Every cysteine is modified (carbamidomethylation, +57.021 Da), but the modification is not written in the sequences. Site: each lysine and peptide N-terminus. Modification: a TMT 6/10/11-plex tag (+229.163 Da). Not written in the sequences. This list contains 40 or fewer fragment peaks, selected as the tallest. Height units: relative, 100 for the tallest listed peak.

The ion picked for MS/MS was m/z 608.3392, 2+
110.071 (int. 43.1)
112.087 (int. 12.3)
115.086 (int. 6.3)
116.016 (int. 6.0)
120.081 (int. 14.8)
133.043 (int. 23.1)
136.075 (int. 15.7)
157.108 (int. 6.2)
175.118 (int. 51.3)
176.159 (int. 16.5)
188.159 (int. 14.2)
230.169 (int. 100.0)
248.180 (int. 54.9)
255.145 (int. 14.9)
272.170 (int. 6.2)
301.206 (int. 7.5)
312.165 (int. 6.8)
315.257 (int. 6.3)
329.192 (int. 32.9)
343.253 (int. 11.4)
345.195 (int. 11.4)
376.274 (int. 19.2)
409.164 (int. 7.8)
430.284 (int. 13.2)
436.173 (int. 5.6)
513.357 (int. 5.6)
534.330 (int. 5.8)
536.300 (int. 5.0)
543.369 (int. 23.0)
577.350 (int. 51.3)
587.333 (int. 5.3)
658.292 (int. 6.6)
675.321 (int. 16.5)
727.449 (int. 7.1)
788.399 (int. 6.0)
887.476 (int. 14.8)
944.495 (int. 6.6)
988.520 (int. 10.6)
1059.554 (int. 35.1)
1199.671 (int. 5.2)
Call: LVAVCDGPR
Posterior probability: 98%
Modified residues: only the fixed ones; Molecular formula: C49[13C]4H91N14[15N]O15S; Calculated mass: 1214.6644 Da; Matched intensity: 42%; Cleavages seen: 5 of 8; Protein match: Uncharacterized protein (NEMVEDRAFT_v1g221287, A7T2A4); Position in protein: 1007-1015; Measured neutral mass: 1214.664 Da; Order not fixed by the main ion series: V2-A3, V4-D6
Fragment ions:
m/z 112.087: imm(R-NH3)
m/z 133.043: imm(C(cam))
m/z 157.108: y1-H2O
m/z 175.118: y1
m/z 230.169: intact tag
m/z 255.145: y2-NH3
m/z 272.170: y2
m/z 312.165: y3-NH3
m/z 315.257: a1
m/z 329.192: y3
m/z 343.253: b1
m/z 513.357: b3
m/z 887.476: b6
m/z 944.495: b7

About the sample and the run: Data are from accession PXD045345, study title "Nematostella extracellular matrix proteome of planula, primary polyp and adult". Material from Nematostella vectensis was analysed. Experimental condition: material: decellularized mesoglea (extracellular matrix). The proteins underwent trypsin digestion. Instrument for these spectra: Q Exactive.